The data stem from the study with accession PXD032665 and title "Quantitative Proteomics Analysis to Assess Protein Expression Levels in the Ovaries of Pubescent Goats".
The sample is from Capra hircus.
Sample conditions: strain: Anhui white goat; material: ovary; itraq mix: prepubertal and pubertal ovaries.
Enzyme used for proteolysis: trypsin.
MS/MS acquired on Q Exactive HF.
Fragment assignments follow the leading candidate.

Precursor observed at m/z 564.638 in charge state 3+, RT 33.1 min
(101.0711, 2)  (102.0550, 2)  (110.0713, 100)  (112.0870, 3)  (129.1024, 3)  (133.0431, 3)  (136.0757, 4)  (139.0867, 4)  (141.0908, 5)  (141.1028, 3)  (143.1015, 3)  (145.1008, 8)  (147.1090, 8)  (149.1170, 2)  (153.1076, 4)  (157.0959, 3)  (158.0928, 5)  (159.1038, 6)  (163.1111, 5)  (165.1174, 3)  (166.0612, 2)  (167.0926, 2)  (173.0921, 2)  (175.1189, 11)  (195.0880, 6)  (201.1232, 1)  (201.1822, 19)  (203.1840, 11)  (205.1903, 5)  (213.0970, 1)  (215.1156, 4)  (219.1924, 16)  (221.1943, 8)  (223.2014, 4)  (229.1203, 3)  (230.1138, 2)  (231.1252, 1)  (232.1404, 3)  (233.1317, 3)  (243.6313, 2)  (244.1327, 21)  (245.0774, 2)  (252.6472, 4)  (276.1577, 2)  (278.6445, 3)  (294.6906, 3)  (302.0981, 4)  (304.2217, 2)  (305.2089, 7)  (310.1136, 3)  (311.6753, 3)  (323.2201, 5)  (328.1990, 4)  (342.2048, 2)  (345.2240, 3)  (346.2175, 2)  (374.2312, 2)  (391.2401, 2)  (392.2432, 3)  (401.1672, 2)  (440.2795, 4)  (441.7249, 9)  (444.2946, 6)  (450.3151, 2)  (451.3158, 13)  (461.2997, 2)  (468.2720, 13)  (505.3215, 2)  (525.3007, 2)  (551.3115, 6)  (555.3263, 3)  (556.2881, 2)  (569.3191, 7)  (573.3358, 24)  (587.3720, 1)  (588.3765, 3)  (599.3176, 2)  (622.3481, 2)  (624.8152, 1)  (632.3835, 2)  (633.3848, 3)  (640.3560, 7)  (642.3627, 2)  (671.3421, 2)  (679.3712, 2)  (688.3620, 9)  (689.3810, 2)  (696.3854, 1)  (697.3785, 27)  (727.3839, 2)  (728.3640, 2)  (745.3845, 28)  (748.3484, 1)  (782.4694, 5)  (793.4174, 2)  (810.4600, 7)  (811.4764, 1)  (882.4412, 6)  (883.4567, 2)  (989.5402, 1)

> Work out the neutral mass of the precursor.
The value is 1690.892 Da, the product of (m/z − 1.00728) and 3.

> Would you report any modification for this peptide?
Yes. Mods: an iTRAQ 8-plex tag on the N-terminus and deamidation on N8.

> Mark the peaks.
102.06 [Imm-E], 110.07 [Imm-H], 112.09 [Imm-R-NH3], 136.08 [Imm-Y], 158.09 [y1-NH3], 167.09 [int HG-CO], 173.09 [int TA], 175.12 [y1], 195.09 [int HG], 201.12 [int EV-CO], 215.12 [y2-NH3], 229.12 [int EV], 230.11 [int TAG], 232.14 [y2], 245.08 [int N[+0.9840]E], 302.10 [int GN[+0.9840]E], 310.11 [int HGN[+0.9840]], 328.20 [y3-NH3], 342.20 [int EVL], 345.22 [y3], 401.17 [int GN[+0.9840]EV], 440.28 [a1], 441.72 [y8^2+], 444.29 [y4], 468.27 [b1], 551.31 [b2-H2O], 555.33 [y5-H2O], 569.32 [b2], 573.34 [y5], 622.35 [b3-H2O], 624.82 [b9^2+], 640.36 [b3], 671.34 [y6-NH3], 679.37 [b4-H2O], 688.36 [y6], 697.38 [b4], 728.36 [y7-NH3], 745.38 [y7], 782.47 [a5], 810.46 [b5], 882.44 [y8]

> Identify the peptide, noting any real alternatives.
1. [+304.2054]-YTAGIHGN[+0.9840]EVLGR (99%)

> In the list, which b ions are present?
b1, b2, b3, b4, b5 and b9.